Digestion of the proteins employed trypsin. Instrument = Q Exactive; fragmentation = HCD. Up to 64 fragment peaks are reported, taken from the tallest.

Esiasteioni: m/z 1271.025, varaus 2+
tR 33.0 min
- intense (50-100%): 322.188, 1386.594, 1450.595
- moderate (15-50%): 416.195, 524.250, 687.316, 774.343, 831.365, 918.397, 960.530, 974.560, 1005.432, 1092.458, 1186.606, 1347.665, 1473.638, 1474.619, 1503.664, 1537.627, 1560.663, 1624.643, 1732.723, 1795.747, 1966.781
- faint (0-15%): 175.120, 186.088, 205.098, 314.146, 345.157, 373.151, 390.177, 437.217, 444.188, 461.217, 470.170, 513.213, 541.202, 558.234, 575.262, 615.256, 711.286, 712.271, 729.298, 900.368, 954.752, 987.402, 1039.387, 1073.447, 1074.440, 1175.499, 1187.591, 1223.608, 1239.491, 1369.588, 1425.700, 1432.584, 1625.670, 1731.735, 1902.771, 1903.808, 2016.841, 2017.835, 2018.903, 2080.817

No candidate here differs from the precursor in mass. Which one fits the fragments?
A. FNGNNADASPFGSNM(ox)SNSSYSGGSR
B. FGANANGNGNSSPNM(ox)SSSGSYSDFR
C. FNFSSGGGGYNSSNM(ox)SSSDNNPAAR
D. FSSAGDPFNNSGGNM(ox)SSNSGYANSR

Best fit: B
Tally of matched b and y ions: 1 for A, 21 for B, 2 for C and 2 for D.

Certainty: very high
Explained peaks:
  175.120 y1
  186.088 internal AN
  205.098 b2
  314.146 internal GANA
  322.188 y2
  373.151 b4-NH3
  390.177 b4
  437.217 y3
  444.188 b5-NH3
  461.217 b5
  524.250 y4
  558.234 b6-NH3
  575.262 b6
  615.256 b7-NH3
  687.316 y5
  729.298 b8-NH3
  774.343 y6
  831.365 y7
  900.368 b10-NH3
  918.397 y8
  987.402 b11-NH3
  1005.432 y9
  1073.447 b12-H2O
  1074.440 b12-NH3
  1092.458 y10
  1175.499 y11-CH4SO
  1239.491 y11
  1386.594 y13-CH4SO
  1432.584 y13-H2O
  1450.595 y13
  1537.627 y14
  1560.663 y15-CH4SO
  1624.643 y15
  1731.735 y17-CH4SO
  1732.723 y17-CH4SO isotope
  1795.747 y17
  1966.781 y19
  2016.841 y20-CH4SO
  2017.835 y20-CH4SO isotope
  2080.817 y20